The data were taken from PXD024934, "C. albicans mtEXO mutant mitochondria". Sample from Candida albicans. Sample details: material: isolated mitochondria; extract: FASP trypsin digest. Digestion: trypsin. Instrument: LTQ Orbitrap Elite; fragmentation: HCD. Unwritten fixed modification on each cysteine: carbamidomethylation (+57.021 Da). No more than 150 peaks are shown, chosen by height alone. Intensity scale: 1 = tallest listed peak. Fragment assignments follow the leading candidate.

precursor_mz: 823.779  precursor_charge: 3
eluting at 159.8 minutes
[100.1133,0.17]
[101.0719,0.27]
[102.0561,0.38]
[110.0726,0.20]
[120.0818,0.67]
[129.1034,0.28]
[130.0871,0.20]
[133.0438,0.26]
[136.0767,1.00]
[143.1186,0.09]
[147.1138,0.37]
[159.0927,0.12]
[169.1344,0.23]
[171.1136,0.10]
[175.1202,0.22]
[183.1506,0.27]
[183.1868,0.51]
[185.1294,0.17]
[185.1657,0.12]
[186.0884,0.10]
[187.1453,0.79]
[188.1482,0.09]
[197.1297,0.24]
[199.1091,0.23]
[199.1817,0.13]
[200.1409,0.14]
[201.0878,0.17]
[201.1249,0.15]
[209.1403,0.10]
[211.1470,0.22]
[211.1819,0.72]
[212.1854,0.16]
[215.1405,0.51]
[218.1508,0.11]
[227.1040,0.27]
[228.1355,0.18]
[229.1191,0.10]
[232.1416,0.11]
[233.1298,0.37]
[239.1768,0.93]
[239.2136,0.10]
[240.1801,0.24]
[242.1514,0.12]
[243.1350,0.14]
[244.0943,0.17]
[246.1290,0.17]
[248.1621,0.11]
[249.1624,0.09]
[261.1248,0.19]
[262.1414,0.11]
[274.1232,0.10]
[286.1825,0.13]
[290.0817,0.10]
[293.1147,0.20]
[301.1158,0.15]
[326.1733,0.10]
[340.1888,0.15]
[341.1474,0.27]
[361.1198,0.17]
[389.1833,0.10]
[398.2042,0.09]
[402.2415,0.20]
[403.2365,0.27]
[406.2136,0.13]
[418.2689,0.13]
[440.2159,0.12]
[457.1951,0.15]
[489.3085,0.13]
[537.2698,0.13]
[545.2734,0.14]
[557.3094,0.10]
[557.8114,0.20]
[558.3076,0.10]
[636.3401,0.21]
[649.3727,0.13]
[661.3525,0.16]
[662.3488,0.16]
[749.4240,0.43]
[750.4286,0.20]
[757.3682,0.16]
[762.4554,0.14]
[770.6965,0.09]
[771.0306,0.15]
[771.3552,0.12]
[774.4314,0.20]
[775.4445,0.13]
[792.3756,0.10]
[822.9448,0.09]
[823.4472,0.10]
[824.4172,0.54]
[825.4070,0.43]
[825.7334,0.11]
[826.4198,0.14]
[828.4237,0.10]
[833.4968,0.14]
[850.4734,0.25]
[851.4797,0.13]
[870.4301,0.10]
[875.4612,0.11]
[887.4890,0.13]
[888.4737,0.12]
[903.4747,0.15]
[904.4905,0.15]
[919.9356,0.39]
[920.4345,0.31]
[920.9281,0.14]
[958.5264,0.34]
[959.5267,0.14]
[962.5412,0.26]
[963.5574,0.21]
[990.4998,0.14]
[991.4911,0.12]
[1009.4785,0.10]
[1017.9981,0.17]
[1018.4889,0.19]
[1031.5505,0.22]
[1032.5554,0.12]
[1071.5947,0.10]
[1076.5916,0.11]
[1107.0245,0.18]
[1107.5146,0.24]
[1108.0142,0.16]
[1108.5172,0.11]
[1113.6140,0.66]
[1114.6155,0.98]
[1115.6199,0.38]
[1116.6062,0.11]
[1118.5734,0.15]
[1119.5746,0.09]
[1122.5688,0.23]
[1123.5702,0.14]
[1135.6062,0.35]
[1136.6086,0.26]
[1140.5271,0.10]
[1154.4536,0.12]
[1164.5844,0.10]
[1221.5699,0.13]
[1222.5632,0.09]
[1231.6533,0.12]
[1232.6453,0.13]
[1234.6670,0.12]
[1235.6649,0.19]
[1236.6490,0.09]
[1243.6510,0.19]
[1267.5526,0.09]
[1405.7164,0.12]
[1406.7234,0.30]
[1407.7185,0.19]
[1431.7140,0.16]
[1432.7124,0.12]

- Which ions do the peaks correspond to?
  {"147.1138": "y1 +K", "248.1621": "y2 +T", "418.2689": "y4 +GI", "489.3085": "y5 +A", "749.4240": "y7 +PY", "850.4734": "y8 +T", "963.5574": "y9 +I", "1135.6062": "y11 +GD", "1234.6670": "y12 +V", "185.1294": "b2 +IA", "649.3727": "b6", "762.4554": "b7 +I", "833.4968": "b8 +A", "962.5412": "b9 +E", "1122.5688": "b10 +C", "1235.6649": "b11 +L", "129.1034": "y1-H2O", "130.0871": "y1-NH3", "201.1249": "y4-NH3++", "1118.5734": "y11-NH3", "242.1514": "int. AGI", "361.1198": "int. AEC", "389.1833": "int. PYAG", "102.0561": "imm. E", "110.0726": "imm. H", "133.0438": "imm. C(cam)", "136.0767": "imm. Y", "750.4286": "y7 isotope", "851.4797": "y8 isotope", "1119.5746": "y11-NH3 isotope", "1123.5702": "b10 isotope", "1136.6086": "y11 isotope"}

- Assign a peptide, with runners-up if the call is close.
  {"IAIVHDIAECLVGDITPYAGITK": "99%"}

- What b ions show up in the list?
  b2, b6, b7, b8, b9, b10 and b11.

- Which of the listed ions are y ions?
  y1, y2, y4, y5, y7, y8, y9, y11 and y12.

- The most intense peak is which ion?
  m/z 136.0767 corresponds to imm. Y, i.e. the immonium ion of tyrosine.